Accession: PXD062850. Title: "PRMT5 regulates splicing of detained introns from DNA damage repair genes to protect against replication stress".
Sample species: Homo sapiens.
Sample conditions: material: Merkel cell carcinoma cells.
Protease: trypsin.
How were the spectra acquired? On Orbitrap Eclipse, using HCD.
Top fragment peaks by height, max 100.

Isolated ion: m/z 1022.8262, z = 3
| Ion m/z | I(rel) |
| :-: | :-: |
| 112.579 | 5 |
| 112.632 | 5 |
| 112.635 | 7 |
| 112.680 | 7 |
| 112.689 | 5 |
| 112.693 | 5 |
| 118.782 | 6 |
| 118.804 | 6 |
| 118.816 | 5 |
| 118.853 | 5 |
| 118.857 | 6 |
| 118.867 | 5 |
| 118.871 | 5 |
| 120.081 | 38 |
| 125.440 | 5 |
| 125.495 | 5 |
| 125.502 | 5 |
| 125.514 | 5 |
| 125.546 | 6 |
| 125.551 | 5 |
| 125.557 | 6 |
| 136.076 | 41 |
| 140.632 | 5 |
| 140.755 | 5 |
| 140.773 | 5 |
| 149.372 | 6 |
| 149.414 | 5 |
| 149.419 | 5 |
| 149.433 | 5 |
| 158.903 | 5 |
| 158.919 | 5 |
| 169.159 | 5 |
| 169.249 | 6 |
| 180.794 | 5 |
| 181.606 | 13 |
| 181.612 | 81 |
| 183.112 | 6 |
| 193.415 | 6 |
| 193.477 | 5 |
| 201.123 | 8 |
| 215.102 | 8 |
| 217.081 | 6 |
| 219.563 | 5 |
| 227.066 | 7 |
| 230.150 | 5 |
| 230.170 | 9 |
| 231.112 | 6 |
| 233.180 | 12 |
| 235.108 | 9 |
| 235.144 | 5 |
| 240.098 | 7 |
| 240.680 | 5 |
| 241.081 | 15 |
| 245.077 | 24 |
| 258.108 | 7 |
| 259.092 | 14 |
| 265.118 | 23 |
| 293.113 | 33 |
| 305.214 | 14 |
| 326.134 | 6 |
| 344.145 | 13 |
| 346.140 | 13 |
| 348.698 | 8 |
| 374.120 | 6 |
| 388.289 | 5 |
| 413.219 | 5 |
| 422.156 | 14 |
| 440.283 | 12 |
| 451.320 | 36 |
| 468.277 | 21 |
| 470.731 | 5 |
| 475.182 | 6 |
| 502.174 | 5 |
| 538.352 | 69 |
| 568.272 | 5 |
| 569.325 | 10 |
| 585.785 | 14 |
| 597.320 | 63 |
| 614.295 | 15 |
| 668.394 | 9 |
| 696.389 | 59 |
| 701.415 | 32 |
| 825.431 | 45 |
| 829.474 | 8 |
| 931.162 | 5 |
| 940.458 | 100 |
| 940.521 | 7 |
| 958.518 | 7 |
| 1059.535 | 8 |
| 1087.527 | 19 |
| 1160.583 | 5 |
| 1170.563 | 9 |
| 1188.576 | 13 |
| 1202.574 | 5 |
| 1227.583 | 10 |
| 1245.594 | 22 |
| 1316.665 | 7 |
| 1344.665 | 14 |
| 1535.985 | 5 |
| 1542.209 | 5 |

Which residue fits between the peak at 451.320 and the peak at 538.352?
Observed difference: 87.032. Matching residue: serine (S). Residue mass: 87.032.

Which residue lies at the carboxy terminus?
Lysine (K).

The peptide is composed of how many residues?
20 residues.

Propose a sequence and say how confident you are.
[TMTpro]-YEVEDFTGVYEEVDEEQYSK[TMTpro]
Chance of being right: 0.99

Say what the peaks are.
451.320 y1 +K[TMTpro]; 538.352 y2 +S; 701.415 y3 +Y; 829.474 y4 +Q; 958.518 y5 +E; 468.277 b1 +[TMTpro]-Y; 597.320 b2 +E; 696.389 b3 +V; 825.431 b4 +E; 940.458 b5 +D; 1087.527 b6 +F; 1188.576 b7 +T; 1245.594 b8 +G; 1344.665 b9 +V; 1170.563 b7-H2O; 1227.583 b8-H2O; 440.283 a1; 569.325 a2; 668.394 a3; 1059.535 a6; 1160.583 a7; 1316.665 a9; 215.102 int. VD; 217.081 int. ED-CO; 227.066 int. ED-H2O; 240.098 int. EQ-H2O; 241.081 int. EE-H2O; 245.077 int. ED; 258.108 int. EQ; 259.092 int. EE; 265.118 int. YE-CO; 293.113 int. YE; 326.134 int. VED-H2O; 344.145 int. VED; 374.120 int. DEE; 422.156 int. YEE; 502.174 int. DEEQ; 120.081 immonium F; 136.076 immonium Y; 305.214 cleaved tag

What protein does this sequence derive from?
DNA polymerase alpha catalytic subunit (POLA1, P09884), residues 49 to 68.